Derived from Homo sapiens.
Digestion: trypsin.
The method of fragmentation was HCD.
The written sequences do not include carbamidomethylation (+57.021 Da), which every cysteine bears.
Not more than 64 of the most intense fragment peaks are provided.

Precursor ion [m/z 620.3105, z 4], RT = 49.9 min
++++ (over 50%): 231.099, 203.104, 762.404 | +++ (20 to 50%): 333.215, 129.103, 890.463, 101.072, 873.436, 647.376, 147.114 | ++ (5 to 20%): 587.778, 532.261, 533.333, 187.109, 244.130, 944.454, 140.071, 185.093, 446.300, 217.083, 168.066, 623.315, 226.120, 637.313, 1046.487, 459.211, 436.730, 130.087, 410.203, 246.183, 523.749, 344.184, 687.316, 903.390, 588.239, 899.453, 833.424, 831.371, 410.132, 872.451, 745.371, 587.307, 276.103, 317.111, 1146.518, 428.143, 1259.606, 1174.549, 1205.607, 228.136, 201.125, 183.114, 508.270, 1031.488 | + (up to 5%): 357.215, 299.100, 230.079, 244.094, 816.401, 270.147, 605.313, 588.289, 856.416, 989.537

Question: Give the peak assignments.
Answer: 147.114 y(1) +K | 246.183 y(2) +V | 333.215 y(3) +S | 446.300 y(4) +I | 533.333 y(5) +S | 647.376 y(6) +N | 762.404 y(7) +D | 890.463 y(8) +Q | 989.537 y(9) +V | 1205.607 y(11) +TD | 231.099 b(2) +TE | 344.184 b(3) +I | 459.211 b(4) +D | 587.307 b(5) +K | 899.453 b(8) +PSQ | 1046.487 b(9) +M[Oxidation] | 523.749 b(9)++ | 1174.549 b(10) +Q | 587.778 b(10)++ | 637.313 b(11)++ +V | 129.103 y(1)-H2O | 130.087 y(1)-NH3 | 745.371 y(7)-NH3 | 872.451 y(8)-H2O | 873.436 y(8)-NH3 | 436.730 y(8)-H2O++ | 203.104 a(2) | 183.114 VT-H2O internal | 185.093 PS internal | 187.109 SV internal | 201.125 VT internal | 217.083 TD internal | 228.136 QV internal | 230.079 DN internal | 244.094 QD internal | 244.130 DK internal | 276.103 QM[Oxidation] internal | 299.100 DNS-H2O internal | 317.111 DNS internal | 357.215 IDK internal | 687.316 PSQM[Oxidation]QV internal | 101.072 immonium Q

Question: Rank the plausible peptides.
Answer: TEIDKPSQM[Oxidation]QVTDVQDNSISVK (high, 99%)

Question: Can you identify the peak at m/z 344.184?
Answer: The peak at m/z 344.184 is assigned to b(3), which represents the first 3 residues (TEI), charge 1+.